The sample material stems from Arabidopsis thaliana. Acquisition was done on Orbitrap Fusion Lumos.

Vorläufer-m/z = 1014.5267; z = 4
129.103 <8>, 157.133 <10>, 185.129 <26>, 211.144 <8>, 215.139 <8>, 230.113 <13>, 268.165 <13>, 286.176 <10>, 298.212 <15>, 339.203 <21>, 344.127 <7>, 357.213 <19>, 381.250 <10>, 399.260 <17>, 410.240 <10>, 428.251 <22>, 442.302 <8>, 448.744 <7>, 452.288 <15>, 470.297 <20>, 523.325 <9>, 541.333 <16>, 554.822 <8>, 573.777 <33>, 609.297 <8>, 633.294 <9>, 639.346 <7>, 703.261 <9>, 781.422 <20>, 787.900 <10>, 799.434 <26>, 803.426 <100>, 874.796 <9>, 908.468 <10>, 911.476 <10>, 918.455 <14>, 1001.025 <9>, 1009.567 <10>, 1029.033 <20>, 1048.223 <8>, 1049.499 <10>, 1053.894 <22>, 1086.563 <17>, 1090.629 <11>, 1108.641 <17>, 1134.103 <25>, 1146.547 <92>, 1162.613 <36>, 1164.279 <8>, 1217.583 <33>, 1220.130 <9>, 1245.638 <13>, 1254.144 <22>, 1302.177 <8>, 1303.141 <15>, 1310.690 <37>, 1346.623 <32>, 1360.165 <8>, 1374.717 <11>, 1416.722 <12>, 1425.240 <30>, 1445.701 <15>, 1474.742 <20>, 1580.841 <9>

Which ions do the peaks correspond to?
157.133	a2
185.129	b2
211.144	int PL
215.139	int LT
230.113	int TQ
268.165	int GPL
286.176	int ALT
298.212	b3
339.203	int PLGA
344.127	int PMD
357.213	int EKV
381.250	b4-H2O
399.260	b4
428.251	int KVEA
442.302	a5
452.288	b5-H2O
470.297	b5
523.325	b6-H2O
541.333	b6
573.777	y10++
609.297	y11++
781.422	b9-H2O
799.434	b9
803.426	y7
908.468	y16++
918.455	y8
1009.567	b11
1029.033	y19++
1049.499	y9
1090.629	b12-H2O
1108.641	b12
1134.103	y21++
1146.547	y10
1162.613	y22++
1217.583	y11
1254.144	y24-H3PO4++
1303.141	y24++
1310.690	y25-H3PO4++
1346.623	y12
1374.717	y26-H3PO4++
1425.240	y27-H3PO4++
1445.701	y13

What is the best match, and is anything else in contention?
LALTAAGSNPLVTQLS[+79.9663]NGPLGALLEKVEAPMDPTTELSR
Confidence: confident, 99%